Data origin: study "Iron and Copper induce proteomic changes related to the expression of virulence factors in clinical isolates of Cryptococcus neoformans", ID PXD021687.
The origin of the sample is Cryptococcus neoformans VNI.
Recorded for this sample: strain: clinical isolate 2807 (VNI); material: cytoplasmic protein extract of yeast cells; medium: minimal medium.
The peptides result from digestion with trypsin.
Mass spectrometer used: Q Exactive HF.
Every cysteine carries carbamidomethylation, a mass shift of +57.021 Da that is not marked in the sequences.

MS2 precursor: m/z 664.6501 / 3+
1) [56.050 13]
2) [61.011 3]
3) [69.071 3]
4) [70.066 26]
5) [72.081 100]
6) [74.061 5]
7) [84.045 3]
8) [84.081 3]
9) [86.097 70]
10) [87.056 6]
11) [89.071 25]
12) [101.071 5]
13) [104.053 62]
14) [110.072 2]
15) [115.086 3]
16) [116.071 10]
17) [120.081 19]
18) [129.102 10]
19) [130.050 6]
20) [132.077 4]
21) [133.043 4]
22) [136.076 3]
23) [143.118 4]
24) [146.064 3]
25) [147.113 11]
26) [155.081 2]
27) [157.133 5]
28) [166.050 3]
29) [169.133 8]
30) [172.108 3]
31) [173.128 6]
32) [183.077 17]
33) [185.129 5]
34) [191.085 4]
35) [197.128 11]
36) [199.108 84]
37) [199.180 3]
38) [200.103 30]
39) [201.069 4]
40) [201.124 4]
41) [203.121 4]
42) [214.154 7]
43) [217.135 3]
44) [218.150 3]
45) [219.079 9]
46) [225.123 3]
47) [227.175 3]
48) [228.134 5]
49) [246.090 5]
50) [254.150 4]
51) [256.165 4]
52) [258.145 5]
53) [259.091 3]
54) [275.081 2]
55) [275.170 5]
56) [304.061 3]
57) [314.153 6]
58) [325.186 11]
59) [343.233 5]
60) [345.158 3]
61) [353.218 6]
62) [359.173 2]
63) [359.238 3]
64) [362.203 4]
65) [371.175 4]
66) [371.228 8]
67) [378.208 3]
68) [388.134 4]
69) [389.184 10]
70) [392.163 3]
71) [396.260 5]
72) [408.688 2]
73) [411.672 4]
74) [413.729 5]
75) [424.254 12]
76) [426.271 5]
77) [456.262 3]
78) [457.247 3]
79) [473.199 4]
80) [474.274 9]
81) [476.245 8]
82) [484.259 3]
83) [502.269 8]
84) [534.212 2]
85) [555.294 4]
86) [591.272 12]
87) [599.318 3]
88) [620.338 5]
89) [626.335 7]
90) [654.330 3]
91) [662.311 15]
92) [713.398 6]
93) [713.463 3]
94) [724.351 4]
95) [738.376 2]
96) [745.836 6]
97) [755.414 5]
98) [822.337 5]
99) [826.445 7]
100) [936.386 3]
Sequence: MSLGLPVGAVMNCADNSGAK, secure, 99%
PTMs: only the fixed ones | Elemental formula: C81H138N24O28S3 | Calculated monoisotopic mass: 1990.9275 Da | Precursor error: +0.5 ppm | Share of listed intensity explained: 58% | Bonds covered: 16 of 19 | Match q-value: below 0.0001 | Organism: Cryptococcus neoformans | Observed mass: 1990.928 Da
Labelled peaks: 72.08 imm(V), 86.10 imm(L/I), 104.05 imm(M), 70.07 imm(P), 662.31 y(7), 424.25 internal PVGAV, 591.27 y(6), 197.13 internal PV, 325.19 internal PVGA, 147.11 y(1), 129.10 y(1)-H2O, 389.18 b(4), 219.08 b(2), 474.27 a(5), 169.13 internal PV-CO, 476.25 y(5), 502.27 b(5), 371.23 internal SLGL, 826.45 b(9), 745.84 y(15)++, 87.06 imm(N), 314.15 b(3)-H2O, 822.34 y(8), 246.09 internal MN, 74.06 y(1)++, 275.17 y(3), 228.13 internal VGA, 258.15 y(3)-NH3, 755.41 b(8), 191.09 a(2), 133.04 imm(C(cam)), 254.15 internal PVG, 201.12 y(2)-NH3, 411.67 y(8)++, 555.29 internal PVGAVM, 201.07 b(2)-H2O, 371.18 b(4)-H2O, 362.20 y(4), 484.26 b(5)-H2O, 345.16 internal VMN, 599.32 b(6), 84.08 imm(K-NH3), 936.39 y(9), 218.15 y(2), 275.08 internal NC, 534.21 y(10)++, 359.17 internal GAVM